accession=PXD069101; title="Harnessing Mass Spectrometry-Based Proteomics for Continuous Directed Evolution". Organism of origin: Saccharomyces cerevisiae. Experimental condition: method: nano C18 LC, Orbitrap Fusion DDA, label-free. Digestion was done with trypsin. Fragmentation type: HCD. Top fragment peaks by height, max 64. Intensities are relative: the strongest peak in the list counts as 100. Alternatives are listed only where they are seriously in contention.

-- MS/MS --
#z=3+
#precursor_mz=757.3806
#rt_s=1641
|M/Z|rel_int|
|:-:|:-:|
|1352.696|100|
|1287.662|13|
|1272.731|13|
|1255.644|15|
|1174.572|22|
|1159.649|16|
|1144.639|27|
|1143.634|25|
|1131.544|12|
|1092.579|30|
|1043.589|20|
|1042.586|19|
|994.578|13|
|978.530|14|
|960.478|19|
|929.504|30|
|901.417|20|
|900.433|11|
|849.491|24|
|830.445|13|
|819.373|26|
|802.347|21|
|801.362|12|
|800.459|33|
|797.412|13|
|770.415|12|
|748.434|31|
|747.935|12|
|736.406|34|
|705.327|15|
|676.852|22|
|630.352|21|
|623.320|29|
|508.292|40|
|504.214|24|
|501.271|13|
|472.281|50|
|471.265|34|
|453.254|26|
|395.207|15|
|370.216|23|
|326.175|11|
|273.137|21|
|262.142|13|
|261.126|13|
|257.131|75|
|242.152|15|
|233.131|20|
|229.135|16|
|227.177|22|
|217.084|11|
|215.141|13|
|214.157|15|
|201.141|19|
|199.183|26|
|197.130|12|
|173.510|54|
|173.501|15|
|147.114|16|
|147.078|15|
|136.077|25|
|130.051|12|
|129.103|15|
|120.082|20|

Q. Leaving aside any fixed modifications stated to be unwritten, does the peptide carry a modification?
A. The answer is no.

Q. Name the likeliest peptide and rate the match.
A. QYIDANNVPYNELLDLGYR - very high, 99%

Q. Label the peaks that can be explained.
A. 395.21 [y3] | 508.29 [y4] | 623.32 [y5] | 736.41 [y6] | 849.49 [y7] | 978.53 [y8] | 1092.58 [y9] | 1255.64 [y10] | 1352.70 [y11] | 676.85 [y11^2+] | 705.33 [b6] | 819.37 [b7] | 801.36 [b7-H2O] | 802.35 [b7-NH3] | 900.43 [b8-H2O] | 901.42 [b8-NH3] | 504.21 [internal-PYNE] | 136.08 [imm(Y)]
Looks chimeric with: LLIDVYSFDSTLK (2+), giving 147.11 [y1] | 227.18 [b2] | 797.41 [y7] | 960.48 [y8] | 1174.57 [y10] | 1287.66 [y11]